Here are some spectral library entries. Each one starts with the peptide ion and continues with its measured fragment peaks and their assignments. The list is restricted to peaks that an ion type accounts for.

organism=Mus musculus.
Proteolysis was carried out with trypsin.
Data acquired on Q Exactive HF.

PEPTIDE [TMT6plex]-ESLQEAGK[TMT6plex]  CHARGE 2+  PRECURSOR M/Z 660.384
101.071 (4) imm Q
230.171 (100) tag ion
258.109 (2) int(QE)
331.218 (19) a1
359.213 (28) b1
376.276 (18) y1
418.250 (11) a2
428.234 (5) b2-H2O
433.297 (25) y2
446.246 (32) b2
504.335 (28) y3
531.336 (16) a3
541.319 (4) b3-H2O
559.331 (18) b3
615.366 (2) y4-H2O
633.378 (20) y4
687.390 (22) b4
743.426 (2) y5-H2O
744.409 (7) y5-NH3
761.439 (12) y5
788.434 (7) a5
816.432 (27) b5
874.518 (6) y6
887.468 (11) b6
944.486 (2) b7
961.558 (10) y7
Confidence in the match: 99%

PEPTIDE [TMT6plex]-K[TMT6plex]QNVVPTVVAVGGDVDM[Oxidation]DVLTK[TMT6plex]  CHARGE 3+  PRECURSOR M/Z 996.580
171.113 (7) int(VA)
181.097 (9) int(PT-H2O)
199.108 (8) int(PT)
230.170 (87) tag ion
280.166 (11) int(VPT-H2O)
298.176 (13) int(VPT)
369.250 (6) int(VVAV)
376.276 (50) y1
397.245 (8) int(VVPT)
415.269 (30) b3 2+
464.803 (63) b4 2+
477.324 (35) y2
514.337 (100) b5 2+
587.429 (7) b1
590.409 (33) y3
604.383 (18) b7-H2O 2+
613.388 (43) b7 2+
653.917 (16) b8-H2O 2+
662.922 (29) b8 2+
689.477 (20) y4
712.457 (18) b9 2+
747.975 (10) b10 2+
804.504 (10) y5
829.532 (17) b3
887.542 (10) y6-CH4SO
900.605 (15) a4
928.601 (28) b4
999.673 (6) a5
1002.568 (10) y7-CH4SO
1027.668 (39) b5
1330.708 (11) y11-CH4SO
Confidence in the match: 99%

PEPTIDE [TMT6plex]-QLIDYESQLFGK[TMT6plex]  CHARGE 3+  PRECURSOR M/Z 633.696
101.072 (10) imm Q
102.056 (23) imm E
120.081 (48) imm F
136.076 (43) imm Y
230.170 (100) tag ion
358.229 (15) b1
376.276 (39) y1
433.298 (47) y2
471.313 (23) b2
580.367 (36) y3
584.399 (14) b3
693.450 (10) y4
699.425 (60) b4
862.488 (13) b5
991.532 (9) b6
Confidence in the match: 99%